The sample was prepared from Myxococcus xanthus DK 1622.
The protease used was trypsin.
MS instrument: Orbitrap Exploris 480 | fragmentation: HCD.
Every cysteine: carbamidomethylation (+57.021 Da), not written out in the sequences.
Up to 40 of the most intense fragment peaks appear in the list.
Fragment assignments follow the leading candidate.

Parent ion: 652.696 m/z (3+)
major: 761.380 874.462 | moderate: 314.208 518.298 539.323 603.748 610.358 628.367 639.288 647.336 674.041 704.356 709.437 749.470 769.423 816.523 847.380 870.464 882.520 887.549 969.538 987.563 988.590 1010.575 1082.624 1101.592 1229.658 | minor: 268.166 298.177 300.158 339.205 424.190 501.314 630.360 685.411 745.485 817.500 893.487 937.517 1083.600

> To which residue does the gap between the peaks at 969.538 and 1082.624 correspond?
Peak-to-peak difference 113.086; matches leucine or isoleucine (L/I), residue mass 113.084.

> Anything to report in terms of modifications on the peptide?
The answer is no.

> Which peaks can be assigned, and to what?
y4 = 518.298 | y5 = 647.336 | y6 = 704.356 | y7 = 761.380 | y8 = 874.462 | y10 = 1101.592 | y11 = 1229.658 | b3 = 314.208 | b7 = 628.367 | b10 = 969.538 | b11 = 1082.624 | b6-18 = 539.323 | b7-18 = 610.358

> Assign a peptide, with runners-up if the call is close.
TVIATAAVQNLLGGEETIR (0.99)